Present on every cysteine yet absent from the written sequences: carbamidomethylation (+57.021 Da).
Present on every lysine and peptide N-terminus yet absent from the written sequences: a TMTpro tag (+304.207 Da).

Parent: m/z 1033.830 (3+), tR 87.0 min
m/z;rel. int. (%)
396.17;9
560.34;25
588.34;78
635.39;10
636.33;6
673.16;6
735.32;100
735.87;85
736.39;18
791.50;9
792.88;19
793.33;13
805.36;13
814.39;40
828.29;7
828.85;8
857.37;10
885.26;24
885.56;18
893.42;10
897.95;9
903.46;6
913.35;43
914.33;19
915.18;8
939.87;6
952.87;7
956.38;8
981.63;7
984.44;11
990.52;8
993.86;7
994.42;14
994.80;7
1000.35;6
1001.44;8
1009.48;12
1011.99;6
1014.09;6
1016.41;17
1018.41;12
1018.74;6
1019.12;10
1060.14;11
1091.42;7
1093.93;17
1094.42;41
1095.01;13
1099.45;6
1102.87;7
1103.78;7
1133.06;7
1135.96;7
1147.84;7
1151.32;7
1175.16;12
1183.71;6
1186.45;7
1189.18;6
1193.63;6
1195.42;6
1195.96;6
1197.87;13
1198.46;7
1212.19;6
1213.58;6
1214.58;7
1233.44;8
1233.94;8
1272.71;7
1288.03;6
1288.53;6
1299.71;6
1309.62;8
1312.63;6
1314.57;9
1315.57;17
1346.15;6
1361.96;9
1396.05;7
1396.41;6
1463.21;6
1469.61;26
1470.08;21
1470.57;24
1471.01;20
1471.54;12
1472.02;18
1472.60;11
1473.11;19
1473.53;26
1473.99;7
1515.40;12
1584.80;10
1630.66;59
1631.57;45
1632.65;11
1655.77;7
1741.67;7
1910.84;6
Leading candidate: GYWSDWSEEAN(+0.98)GITYEDRPSK, 98%
Chemical formula: C126[13C]14H201N29[15N]4O46; Explained intensity: 33%; Backbone bonds with an ion: 12 of 20; Precursor neutral mass: 3098.468 Da; Order not shown by the fragments: G1-Y2, W3-D5, G12-I13, Y15-D17, P19-K21
Peak annotations:
| m/z | ion |
|---|---|
| 396.17 | y4²⁺ |
| 635.39 | y3 |
| 735.32 | y10²⁺ |
| 791.50 | y4 |
| 792.88 | y11²⁺ |
| 893.42 | y13²⁺ |
| 913.35 | b5 |
| 914.33 | b5 iso1 |
| 1094.42 | y16²⁺ |
| 1099.45 | b6 |
| 1186.45 | b7 |
| 1198.46 | y7 |
| 1288.03 | y19²⁺ |
| 1299.71 | y8 |
| 1315.57 | b8 |
| 1469.61 | y10 |
| 1515.40 | b10 |
| 1584.80 | y11 |
| 1630.66 | b11 |
| 1631.57 | b11 iso1 |
| 1655.77 | y12 |

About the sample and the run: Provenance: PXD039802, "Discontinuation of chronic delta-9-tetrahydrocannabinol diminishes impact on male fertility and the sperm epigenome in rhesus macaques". Sample: Macaca mulatta. Sample details: run type: fraction series; material: seminal fluid; mixed conditions: pre-THC, moderate THC, heavy THC and post-discontinuation samples plus pooled reference. Enzyme: trypsin. Spectrometer: Orbitrap Fusion. Fragment m/z values are accurate only to about 0.5.